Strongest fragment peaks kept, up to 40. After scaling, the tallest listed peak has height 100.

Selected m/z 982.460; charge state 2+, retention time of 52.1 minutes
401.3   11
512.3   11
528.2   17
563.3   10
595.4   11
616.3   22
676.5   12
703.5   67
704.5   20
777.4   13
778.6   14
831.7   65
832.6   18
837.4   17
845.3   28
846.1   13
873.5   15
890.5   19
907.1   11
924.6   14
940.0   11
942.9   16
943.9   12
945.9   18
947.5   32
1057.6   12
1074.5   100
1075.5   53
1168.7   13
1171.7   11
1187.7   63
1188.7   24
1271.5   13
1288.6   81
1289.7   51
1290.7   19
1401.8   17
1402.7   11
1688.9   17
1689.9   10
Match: FQDGDLTLY[Phospho]QSNTILR
Conf.: firm, 99%
Modified residues: phosphorylation on Y9; Molecular formula: C83H131N22O31P; Theoretical neutral mass: 1962.9088 Da; Explained intensity: 76%; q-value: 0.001; Protein: Glutathione S-transferase P (GSTP1, P09211); Residues: 56-71; Order taken from the database: F1-Q2, D3-D5, N12-T13, I14-R16
Peak identities:
401.3   11 <y(3)>
512.3   11 <none>
528.2   17 <none>
563.3   10 <b(5)>
595.4   11 <none>
616.3   22 <y(5)>
676.5   12 <b(6)>
703.5   67 <y(6)>
704.5   20 <y(6)+i>
777.4   13 <b(7)>
778.6   14 <y(13)-18(2+)>
831.7   65 <y(7)>
832.6   18 <y(7)+i>
837.4   17 <none>
845.3   28 <y(14)(2+)>
846.1   13 <none>
873.5   15 <b(8)-17>
890.5   19 <b(8)>
907.1   11 <none>
924.6   14 <none>
940.0   11 <none>
942.9   16 <none>
943.9   12 <none>
945.9   18 <none>
947.5   32 <none>
1057.6   12 <y(8)-17>
1074.5   100 <y(8)>
1075.5   53 <y(8)+i>
1168.7   13 <none>
1171.7   11 <none>
1187.7   63 <y(9)>
1188.7   24 <y(9)+i>
1271.5   13 <none>
1288.6   81 <y(10)>
1289.7   51 <y(10)+i>
1290.7   19 <none>
1401.8   17 <y(11)>
1402.7   11 <y(11)+i>
1688.9   17 <y(14)>
1689.9   10 <y(14)+i>

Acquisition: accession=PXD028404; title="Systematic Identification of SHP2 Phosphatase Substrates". The sample material stems from Homo sapiens. The study identifies direct substrates of the tyrosine phosphatase SHP2 (PTPN11) by combining three phosphoproteomic experiments in SHP2-knockout HEK293 cells re-expressing wild-type or substrate-trapping (C459S/D425A) SHP2 after EGF stimulation. The experiments are pull-down of the trapping mutant complex, global phosphotyrosine profiling, and an in vitro dephosphorylation assay of vanadate-released trapped substrates. DOK1 pull-downs were used for validation. Sample conditions: strain: HEK293 SHP2 knockout; material: cells; genotype: wild-type SHP2; treatment: EGF; extract: global, PT66 phosphotyrosine antibody and PolyMAC enrichment. The proteins had been digested by trypsin. The instrument was LTQ Orbitrap Velos, and the fragmentation method was CID. Fragments were measured at unit resolution, so match them within 0.5 m/z.